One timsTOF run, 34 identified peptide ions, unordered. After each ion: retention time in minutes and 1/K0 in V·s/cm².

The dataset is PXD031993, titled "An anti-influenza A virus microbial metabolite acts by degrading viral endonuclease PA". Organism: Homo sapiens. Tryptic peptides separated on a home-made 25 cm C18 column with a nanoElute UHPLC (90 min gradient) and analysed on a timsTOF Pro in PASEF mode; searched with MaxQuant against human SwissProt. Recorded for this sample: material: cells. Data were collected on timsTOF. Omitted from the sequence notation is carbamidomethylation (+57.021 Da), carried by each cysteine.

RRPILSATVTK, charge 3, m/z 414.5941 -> 1/K0 0.773, RT 11.2 min
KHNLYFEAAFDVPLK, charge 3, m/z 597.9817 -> 1/K0 0.870, RT 56.4 min
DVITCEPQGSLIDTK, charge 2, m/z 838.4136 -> 1/K0 1.099, RT 42.6 min
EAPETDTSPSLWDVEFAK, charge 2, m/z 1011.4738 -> 1/K0 1.188, RT 65.4 min
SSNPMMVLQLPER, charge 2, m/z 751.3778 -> 1/K0 1.031, RT 62.8 min
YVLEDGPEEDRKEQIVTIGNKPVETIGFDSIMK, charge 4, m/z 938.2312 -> 1/K0 0.985, RT 61.4 min
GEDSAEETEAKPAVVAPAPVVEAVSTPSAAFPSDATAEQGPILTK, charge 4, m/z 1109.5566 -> 1/K0 1.122, RT 70.4 min
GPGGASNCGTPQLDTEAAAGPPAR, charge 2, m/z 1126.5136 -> 1/K0 1.227, RT 28.7 min
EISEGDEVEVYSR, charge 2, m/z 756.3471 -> 1/K0 1.001, RT 29.1 min
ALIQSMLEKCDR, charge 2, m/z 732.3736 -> 1/K0 1.017, RT 37.3 min
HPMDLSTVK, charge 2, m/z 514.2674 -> 1/K0 0.869, RT 15.5 min
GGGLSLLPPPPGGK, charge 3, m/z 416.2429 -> 1/K0 0.822, RT 7.7 min
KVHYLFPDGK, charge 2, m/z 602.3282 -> 1/K0 0.926, RT 21.5 min
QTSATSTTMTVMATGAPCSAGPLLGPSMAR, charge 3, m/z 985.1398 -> 1/K0 1.049, RT 64.3 min
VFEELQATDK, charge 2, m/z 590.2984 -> 1/K0 0.903, RT 28.5 min
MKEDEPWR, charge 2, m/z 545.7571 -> 1/K0 0.865, RT 15.5 min
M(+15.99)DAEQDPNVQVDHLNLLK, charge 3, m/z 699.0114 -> 1/K0 0.872, RT 46.5 min
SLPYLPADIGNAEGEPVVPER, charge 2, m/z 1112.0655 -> 1/K0 1.269, RT 67.6 min
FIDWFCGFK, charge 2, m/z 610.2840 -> 1/K0 0.927, RT 78.2 min
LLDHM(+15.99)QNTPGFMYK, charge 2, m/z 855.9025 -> 1/K0 1.114, RT 34.6 min
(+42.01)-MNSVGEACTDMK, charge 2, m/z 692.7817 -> 1/K0 1.027, RT 35.6 min
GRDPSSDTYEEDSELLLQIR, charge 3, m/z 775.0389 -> 1/K0 0.986, RT 60.1 min
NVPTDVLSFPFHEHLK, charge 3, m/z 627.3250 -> 1/K0 0.839, RT 59.9 min
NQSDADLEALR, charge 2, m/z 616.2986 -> 1/K0 0.915, RT 27.6 min
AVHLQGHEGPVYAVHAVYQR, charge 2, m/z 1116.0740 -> 1/K0 1.272, RT 27.8 min
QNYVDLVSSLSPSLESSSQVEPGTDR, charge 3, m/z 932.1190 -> 1/K0 1.026, RT 71.4 min
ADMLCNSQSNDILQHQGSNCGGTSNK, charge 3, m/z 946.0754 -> 1/K0 1.000, RT 28.5 min
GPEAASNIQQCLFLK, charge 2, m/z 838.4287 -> 1/K0 1.088, RT 53.6 min
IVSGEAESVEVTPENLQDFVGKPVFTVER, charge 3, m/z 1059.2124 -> 1/K0 1.085, RT 75.0 min
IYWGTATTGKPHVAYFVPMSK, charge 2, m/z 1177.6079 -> 1/K0 1.351, RT 52.0 min
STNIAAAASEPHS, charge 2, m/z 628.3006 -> 1/K0 0.989, RT 15.7 min
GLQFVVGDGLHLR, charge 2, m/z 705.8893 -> 1/K0 1.075, RT 58.6 min
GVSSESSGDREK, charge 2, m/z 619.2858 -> 1/K0 0.917, RT 1.1 min
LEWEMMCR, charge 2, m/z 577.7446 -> 1/K0 0.897, RT 48.3 min